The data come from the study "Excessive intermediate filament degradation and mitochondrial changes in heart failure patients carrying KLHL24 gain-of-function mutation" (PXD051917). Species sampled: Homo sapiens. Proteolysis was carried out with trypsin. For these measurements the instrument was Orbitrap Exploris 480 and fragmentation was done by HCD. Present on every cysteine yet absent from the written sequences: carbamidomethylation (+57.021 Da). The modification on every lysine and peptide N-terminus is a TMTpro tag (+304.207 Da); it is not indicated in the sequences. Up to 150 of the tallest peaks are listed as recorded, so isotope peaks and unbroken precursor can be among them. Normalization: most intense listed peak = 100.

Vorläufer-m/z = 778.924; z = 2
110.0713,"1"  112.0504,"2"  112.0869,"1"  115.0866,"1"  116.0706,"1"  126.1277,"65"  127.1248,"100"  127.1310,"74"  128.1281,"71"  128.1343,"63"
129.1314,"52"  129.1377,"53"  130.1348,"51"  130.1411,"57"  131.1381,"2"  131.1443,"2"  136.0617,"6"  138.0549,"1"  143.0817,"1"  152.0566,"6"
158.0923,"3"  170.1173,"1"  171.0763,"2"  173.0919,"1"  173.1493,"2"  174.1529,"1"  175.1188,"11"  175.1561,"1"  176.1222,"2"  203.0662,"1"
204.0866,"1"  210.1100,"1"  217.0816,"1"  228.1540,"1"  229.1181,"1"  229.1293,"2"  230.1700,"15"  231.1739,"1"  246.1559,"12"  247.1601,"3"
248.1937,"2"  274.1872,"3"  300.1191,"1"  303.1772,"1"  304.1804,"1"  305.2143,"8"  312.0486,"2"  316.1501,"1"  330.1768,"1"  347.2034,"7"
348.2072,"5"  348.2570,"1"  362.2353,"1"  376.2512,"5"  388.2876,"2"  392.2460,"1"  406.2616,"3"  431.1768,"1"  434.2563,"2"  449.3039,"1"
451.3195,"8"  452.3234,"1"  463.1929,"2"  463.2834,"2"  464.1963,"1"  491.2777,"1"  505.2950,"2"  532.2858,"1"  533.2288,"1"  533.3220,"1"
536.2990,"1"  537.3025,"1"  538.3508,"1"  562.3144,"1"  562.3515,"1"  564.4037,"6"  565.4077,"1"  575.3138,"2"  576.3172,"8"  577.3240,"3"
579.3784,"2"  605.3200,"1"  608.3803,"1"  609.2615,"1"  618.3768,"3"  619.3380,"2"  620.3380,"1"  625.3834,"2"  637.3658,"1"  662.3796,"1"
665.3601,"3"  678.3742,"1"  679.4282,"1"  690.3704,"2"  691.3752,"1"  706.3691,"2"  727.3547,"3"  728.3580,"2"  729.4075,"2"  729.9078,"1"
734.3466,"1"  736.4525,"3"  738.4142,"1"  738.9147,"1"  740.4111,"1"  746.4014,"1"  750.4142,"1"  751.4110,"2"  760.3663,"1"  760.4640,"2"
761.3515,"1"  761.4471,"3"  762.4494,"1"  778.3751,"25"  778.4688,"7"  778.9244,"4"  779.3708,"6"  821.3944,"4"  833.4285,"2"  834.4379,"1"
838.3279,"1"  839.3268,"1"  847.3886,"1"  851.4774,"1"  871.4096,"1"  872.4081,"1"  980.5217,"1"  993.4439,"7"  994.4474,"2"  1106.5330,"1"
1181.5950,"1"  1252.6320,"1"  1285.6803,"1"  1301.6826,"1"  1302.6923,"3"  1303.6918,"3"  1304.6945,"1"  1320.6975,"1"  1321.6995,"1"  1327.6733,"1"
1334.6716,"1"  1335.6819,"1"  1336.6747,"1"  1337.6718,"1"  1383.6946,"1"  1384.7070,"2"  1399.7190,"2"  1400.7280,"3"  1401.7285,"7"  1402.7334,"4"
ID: ASNEDGDIK
Probability: 99%
Other contenders: none in contention
PTMs: only the fixed ones
Backbone bonds with an ion: 8 of 8
Source protein: SUMO-activating enzyme subunit 2 (UBA2, Q9UBT2)
Position in protein: 228-236
Species: Homo sapiens
Observed mass: 1555.833 Da
Identified fragments: 126.1277 -> reporter, 127.1248 -> reporter, 127.1310 -> reporter, 128.1281 -> reporter, 128.1343 -> reporter, 129.1314 -> reporter, 129.1377 -> reporter, 130.1348 -> reporter, 130.1411 -> reporter, 131.1381 -> reporter, 131.1443 -> reporter, 305.2143 -> intact tag, 348.2570 -> a1, 376.2512 -> b1, 451.3195 -> y1, 452.3234 -> y1 13C, 463.2834 -> b2, 564.4037 -> y2, 565.4077 -> y2 13C, 678.3742 -> a4, 679.4282 -> y3, 706.3691 -> b4, 736.4525 -> y4, 778.9244 -> prec(2+), 821.3944 -> b5, 851.4774 -> y5, 980.5217 -> y6, 993.4439 -> b7, 994.4474 -> b7 13C, 1106.5330 -> b8, 1181.5950 -> y8